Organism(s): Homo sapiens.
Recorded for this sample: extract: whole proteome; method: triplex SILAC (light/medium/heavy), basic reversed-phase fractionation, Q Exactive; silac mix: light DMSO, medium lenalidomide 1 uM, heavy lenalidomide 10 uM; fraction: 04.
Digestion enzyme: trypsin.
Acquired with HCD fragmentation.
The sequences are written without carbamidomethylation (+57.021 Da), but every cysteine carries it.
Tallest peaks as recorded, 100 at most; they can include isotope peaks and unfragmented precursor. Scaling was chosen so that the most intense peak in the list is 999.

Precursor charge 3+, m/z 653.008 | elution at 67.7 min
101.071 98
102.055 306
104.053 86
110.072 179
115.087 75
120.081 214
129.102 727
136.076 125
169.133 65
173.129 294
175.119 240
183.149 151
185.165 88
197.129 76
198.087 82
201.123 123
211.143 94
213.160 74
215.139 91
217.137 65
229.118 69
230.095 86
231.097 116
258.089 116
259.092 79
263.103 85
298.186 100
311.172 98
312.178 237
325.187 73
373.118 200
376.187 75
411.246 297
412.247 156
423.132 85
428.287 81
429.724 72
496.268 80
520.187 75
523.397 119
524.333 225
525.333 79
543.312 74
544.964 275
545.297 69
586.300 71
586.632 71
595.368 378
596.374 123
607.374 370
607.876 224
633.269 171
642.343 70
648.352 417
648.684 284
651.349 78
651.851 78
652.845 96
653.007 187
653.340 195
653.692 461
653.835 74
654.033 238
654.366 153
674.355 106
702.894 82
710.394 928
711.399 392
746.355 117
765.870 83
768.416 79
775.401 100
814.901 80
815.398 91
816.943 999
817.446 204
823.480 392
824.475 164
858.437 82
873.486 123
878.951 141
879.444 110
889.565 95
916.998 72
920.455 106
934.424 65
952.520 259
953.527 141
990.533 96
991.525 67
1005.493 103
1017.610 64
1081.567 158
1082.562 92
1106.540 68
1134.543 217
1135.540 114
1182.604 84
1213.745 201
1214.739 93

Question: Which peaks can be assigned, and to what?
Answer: 175.119 is y1; 312.178 is y2; 411.246 is y3; 524.333 is y4; 595.368 is y5; 298.186 is y5 2+; 710.394 is y6; 823.480 is y7; 952.520 is y8; 1081.567 is y9; 1182.604 is y10; 814.901 is y14 2+; 878.951 is y15 2+; 586.300 is y15 3+; 201.123 is b2; 428.287 is b4; 543.312 is b5; 674.355 is b6; 775.401 is b7; 1005.493 is b9; 1134.543 is b10; 858.437 is b8-H2O; 429.724 is b8-H2O 2+; 173.129 is a2; 1106.540 is a10; 653.007 is p 3+; 102.055 is imm. E; 104.053 is imm. M; 110.072 is imm. H; 412.247 is y3 M+1; 525.333 is y4 M+1; 586.632 is y15 3+ M+1; 596.374 is y5 M+1; 653.340 is p 3+ M+1; 711.399 is y6 M+1; 815.398 is y14 2+ M+1; 953.527 is y8 M+1; 1082.562 is y9 M+1; 1135.540 is b10 M+1

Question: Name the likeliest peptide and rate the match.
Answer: SLKVDMTTEEIDALVHR [confident]